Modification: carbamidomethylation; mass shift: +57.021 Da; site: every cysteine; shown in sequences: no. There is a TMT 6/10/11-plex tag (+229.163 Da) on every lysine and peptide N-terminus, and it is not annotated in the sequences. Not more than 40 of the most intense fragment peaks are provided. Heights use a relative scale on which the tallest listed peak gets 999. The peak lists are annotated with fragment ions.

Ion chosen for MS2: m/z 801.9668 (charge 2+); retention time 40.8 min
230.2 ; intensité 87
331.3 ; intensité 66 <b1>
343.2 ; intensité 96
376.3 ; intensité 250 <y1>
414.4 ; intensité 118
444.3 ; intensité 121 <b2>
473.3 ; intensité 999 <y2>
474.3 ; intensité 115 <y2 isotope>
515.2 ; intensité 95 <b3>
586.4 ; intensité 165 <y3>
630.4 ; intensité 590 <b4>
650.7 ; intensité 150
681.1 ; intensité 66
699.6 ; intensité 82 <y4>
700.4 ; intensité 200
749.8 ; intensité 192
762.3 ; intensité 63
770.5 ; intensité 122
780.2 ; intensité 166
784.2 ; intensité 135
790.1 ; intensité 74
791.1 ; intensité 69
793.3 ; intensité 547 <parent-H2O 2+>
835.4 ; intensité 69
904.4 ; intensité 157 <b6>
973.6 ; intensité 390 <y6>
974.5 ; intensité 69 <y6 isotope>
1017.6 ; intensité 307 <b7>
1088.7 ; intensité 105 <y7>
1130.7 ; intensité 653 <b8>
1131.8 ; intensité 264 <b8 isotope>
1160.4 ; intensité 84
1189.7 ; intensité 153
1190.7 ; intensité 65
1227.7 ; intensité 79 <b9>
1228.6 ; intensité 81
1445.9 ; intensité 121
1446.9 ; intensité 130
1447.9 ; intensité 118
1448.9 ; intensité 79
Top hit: TLADCNLLPK
Assignment confidence: 99%
PTMs: only the fixed ones
Theoretical neutral mass: 1601.9217 Da
Error: -1.6 ppm
Explained intensity: 67%
Backbone bonds with an ion: 8 of 9
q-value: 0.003
Observed mass: 1601.919 Da
Cleavage: one end was not made by the enzyme
Stretches of unproven order: C5-N6

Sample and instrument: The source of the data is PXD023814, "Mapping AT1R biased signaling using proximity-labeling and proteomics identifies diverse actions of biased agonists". The sample comes from Homo sapiens. Conditions of this sample: material: cells (streptavidin-enriched proximity-labeled proteins); genotype: doxycycline-inducible AT1R-APEX overexpression; extract: biotin-streptavidin enrichment; method: TMT multiplexed labeling, Orbitrap. The digesting enzyme was trypsin. Fragment ions were generated by CID. Fragment m/z values are accurate only to about 0.5.